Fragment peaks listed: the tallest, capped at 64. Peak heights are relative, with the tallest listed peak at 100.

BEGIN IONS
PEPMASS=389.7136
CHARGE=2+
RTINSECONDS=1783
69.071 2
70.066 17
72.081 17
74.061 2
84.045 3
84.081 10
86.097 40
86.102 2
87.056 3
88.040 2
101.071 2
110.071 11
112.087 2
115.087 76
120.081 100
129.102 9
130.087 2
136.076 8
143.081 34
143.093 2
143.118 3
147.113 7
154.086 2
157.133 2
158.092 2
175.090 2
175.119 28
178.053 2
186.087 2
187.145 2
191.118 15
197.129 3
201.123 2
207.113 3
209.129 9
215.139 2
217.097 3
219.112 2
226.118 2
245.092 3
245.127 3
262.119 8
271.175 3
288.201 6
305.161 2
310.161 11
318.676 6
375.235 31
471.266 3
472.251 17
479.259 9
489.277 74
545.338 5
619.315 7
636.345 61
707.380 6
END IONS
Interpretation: AAFNSLR - near certain, 99%
PTMs: none
Chemical formula: C34H55N11O10
Explained intensity: 78%
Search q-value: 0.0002
From protein: Sarcosine dehydrogenase (RAM_38785, A0A9R0UCN6)
Location: 666-672
Protein's organism: Amycolatopsis mediterranei
Precursor neutral mass: 777.413 Da
Order taken from the database: none
Ions assigned: 86.097 imm. L/I; 87.056 imm. N; 112.087 imm. R-17; 115.087 a2; 120.081 imm. F; 143.081 b2; 158.092 y1-17; 175.119 y1; 191.118 int AF-28; 201.123 int SL; 219.112 int AF; 262.119 int FN; 271.175 y2-17; 288.201 y2; 310.161 y5-17^2+; 318.676 y5^2+; 375.235 y3; 471.266 y4-18; 472.251 y4-17; 489.277 y4; 619.315 y5-17; 636.345 y5; 707.380 y6

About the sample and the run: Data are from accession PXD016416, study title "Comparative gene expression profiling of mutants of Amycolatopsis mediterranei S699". Species sampled: Amycolatopsis mediterranei S699. The sample: material: cells. The sample was digested using trypsin. The peptides were measured on Q Exactive.